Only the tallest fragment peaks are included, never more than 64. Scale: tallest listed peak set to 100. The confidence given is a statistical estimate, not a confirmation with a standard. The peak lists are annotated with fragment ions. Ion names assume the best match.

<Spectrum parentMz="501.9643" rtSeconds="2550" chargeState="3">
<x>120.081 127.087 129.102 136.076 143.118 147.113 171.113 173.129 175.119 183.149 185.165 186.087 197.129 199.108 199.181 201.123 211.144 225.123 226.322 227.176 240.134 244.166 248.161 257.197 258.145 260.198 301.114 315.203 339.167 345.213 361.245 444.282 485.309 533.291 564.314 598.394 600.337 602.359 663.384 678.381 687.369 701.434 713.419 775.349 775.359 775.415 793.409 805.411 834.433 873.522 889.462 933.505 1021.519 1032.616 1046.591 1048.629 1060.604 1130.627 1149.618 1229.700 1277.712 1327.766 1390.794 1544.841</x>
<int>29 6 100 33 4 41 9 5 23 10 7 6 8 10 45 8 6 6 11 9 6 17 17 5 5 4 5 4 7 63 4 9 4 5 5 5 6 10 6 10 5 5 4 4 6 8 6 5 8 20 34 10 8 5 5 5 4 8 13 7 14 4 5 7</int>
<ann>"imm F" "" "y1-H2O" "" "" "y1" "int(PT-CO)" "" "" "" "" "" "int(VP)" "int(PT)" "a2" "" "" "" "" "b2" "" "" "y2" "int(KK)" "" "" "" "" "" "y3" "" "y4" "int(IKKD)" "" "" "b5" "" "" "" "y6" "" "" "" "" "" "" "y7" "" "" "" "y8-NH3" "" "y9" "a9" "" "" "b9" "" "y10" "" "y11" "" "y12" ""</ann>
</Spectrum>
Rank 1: IIKKDIDSFVPTK
ID confidence: 0.99
Not ruled out: none found
Monoisotopic mass: 1502.8708 Da; Backbone bonds with an ion: 11 of 12; Protein match: Dihydrolipoyllysine-residue acetyltransferase component of pyruvate dehydrogenase complex, mitochondrial (Dlat, P08461); Residues: 370-382; Taxon: Rattus norvegicus; Measured neutral mass: 1502.871 Da; Stretches of unproven order: S8-F9

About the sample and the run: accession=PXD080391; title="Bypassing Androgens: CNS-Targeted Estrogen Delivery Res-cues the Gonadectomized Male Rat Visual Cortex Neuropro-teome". The origin of the sample is Rattus norvegicus. Sample details: strain: Brown Norway; material: visual cortex; treatment: orchiectomy. The proteins were cleaved with trypsin. The experiment used Orbitrap Exploris 480 as its mass spectrometer.